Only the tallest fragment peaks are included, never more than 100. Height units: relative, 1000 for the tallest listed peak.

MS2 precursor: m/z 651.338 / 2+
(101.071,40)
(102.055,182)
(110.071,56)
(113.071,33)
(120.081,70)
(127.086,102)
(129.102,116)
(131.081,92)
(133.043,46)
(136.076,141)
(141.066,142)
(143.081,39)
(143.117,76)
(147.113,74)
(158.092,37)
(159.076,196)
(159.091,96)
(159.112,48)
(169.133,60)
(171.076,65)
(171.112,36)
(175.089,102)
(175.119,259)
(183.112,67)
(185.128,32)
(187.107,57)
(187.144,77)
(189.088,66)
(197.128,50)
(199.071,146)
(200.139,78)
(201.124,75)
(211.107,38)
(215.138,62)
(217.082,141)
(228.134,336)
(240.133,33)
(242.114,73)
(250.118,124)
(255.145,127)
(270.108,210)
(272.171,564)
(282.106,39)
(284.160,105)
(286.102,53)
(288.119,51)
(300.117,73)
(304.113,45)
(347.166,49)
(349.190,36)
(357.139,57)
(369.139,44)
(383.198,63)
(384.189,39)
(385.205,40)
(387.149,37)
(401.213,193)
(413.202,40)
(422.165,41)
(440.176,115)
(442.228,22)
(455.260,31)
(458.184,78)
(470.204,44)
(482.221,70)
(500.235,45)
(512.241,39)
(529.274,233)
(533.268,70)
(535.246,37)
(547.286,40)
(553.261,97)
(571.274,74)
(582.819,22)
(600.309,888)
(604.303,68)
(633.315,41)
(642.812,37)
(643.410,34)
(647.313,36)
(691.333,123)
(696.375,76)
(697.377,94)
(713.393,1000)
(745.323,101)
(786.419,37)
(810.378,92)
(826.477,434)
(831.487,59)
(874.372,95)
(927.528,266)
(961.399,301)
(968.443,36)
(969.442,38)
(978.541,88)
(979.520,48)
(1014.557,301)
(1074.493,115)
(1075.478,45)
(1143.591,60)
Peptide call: ASESTLLAQEPR [99%]
Modifications: none
Elemental formula: C54H92N16O21
Calculated mass: 1300.6623 Da
Backbone bonds with an ion: 10 of 11
Precursor neutral mass: 1300.661 Da
Order not fixed by the main ion series: A1-S2
Annotated peaks: 101.071 [Q immonium]; 102.055 [E immonium]; 131.081 [a2]; 141.066 [b2-18]; 158.092 [y1-17]; 159.076 [b2]; 171.076 [int ST-18]; 175.119 [y1]; 185.128 [int LA]; 187.144 [int TL-28]; 189.088 [int ST]; 197.128 [int TL-18]; 199.071 [int SE-18]; 215.138 [int TL]; 217.082 [int SE]; 255.145 [y2-17]; 270.108 [b3-18]; 272.171 [y2]; 286.102 [int SES-18]; 288.119 [b3]; 304.113 [int SES]; 357.139 [b4-18]; 384.189 [y3-17]; 401.213 [y3]; 442.228 [int LAQE]; 455.260 [y8-18^2]; 458.184 [b5-18]; 512.241 [y4-17]; 529.274 [y4]; 571.274 [b6-18]; 600.309 [y5]; 713.393 [y6]; 826.477 [y7]; 927.528 [y8]; 1014.557 [y9]; 1143.591 [y10]

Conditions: The sample was sourced from Homo sapiens. Experimental condition: material: colorectal tissue, microdissected cells (FFPE); clinical group: normal mucosa. Note that fragmentation was by HCD.